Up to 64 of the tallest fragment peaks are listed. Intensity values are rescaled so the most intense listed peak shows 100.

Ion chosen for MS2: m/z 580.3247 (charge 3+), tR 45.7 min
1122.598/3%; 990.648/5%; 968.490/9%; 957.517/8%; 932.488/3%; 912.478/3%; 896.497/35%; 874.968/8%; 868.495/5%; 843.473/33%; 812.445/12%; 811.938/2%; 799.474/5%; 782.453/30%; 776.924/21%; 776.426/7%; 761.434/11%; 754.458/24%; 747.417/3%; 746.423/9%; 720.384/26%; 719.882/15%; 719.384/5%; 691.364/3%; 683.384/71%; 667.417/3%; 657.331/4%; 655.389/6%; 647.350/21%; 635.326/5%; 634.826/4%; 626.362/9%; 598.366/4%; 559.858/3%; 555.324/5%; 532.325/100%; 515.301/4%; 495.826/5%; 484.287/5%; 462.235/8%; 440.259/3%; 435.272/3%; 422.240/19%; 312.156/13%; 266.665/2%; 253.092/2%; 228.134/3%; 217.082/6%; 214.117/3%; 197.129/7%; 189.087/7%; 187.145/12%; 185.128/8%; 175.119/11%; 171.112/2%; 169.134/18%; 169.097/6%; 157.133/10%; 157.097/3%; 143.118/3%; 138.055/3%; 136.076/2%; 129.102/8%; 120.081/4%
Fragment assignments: {"175.119": "y1+", "435.272": "y3+", "532.325": "y4+", "266.665": "y4++", "647.350": "y5+", "746.423": "y6+", "843.473": "y7+", "422.240": "y7++", "957.517": "y8+", "484.287": "b4+", "555.324": "b5+", "626.362": "b6+", "683.384": "b7+", "782.453": "b8+", "896.497": "b9+", "515.301": "y4-NH3+", "811.938": "y15-NH3++", "120.081": "b2-NH3++", "598.366": "a6+", "655.389": "a7+", "754.458": "a8+", "868.495": "a9+", "129.102": "internal GV-CO", "157.097": "internal GV", "169.134": "internal PV-CO", "197.129": "internal PV", "214.117": "internal VN", "228.134": "internal AGV", "312.156": "internal PVD"}
Ranked matches:
#1 VRVEAAGVNPVDPFIR, firm, 99%
Calculated mass: 1737.9526 Da
Mass error: -0.2 ppm
Explained intensity: 67%
Protein's organism: Frankia alni
Observed mass: 1737.952 Da

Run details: The sample comes from Frankia alni ACN14a. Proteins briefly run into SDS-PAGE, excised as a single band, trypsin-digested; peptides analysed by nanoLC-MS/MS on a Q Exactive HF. Sample conditions: strain: ACN14a. The protease used was trypsin.